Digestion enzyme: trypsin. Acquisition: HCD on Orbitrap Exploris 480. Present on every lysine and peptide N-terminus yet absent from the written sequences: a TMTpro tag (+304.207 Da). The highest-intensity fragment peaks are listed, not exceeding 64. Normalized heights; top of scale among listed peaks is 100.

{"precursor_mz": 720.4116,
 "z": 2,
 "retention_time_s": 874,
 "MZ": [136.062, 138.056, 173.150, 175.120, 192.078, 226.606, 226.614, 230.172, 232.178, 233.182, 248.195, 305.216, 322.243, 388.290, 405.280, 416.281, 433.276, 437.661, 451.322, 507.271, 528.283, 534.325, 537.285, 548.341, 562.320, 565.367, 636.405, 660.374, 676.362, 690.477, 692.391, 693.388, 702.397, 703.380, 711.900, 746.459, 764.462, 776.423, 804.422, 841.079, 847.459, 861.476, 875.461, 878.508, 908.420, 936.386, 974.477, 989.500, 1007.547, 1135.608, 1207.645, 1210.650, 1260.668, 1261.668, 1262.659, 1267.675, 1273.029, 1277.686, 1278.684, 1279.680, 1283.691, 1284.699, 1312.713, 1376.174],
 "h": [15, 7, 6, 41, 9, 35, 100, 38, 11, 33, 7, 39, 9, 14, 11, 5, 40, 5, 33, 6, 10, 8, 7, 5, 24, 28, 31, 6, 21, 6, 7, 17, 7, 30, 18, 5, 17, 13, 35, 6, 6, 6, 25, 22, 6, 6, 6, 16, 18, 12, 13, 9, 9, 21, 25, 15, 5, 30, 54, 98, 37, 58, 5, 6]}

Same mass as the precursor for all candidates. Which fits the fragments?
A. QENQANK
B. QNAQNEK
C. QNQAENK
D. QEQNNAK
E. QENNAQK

A
For the b and y ions, the match counts are 12 for A, 4 for B, 6 for C, 8 for D and 8 for E.

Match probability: 99%
Matched peaks: {"433.276": "b1", "305.216": "whole tag", "804.422": "b4", "451.322": "y1", "636.405": "y3", "565.367": "y2", "875.461": "b5", "562.320": "b2", "878.508": "y5", "676.362": "b3", "1007.547": "y6", "711.900": "parent-17(2+)", "764.462": "y4", "989.500": "b6", "776.423": "a4", "405.280": "a1", "534.325": "a2", "847.459": "a5", "861.476": "y5-17", "548.341": "y2-17"}